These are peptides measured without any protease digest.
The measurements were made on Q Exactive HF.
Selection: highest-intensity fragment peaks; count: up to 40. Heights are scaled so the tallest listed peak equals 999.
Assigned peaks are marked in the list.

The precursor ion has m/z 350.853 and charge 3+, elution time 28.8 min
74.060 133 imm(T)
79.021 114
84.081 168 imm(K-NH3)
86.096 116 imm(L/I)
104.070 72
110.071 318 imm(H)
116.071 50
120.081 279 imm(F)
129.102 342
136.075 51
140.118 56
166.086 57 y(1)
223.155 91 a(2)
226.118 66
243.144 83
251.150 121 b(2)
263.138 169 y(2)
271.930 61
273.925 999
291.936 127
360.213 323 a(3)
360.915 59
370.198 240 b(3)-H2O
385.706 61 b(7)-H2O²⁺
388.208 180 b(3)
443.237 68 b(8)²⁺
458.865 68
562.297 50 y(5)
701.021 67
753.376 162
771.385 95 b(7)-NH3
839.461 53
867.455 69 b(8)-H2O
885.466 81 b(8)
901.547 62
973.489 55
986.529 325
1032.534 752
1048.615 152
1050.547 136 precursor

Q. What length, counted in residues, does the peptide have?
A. Length: 9 residues.

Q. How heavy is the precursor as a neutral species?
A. The expression (m/z − 1.00728) × 3 evaluates to 1049.537 Da.

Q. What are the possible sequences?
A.
  HIHTGNKPF [99%]

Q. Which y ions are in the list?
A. y1, y2 and y5.

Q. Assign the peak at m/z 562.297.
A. For m/z 562.297, the assignment is y(5): the last 5 residues (GNKPF), charge 1+.

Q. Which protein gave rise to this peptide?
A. Zinc finger protein 251 (ZNF251, Q9BRH9, Homo sapiens), residues 257 to 265.

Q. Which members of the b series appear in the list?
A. b2, b3 and b8.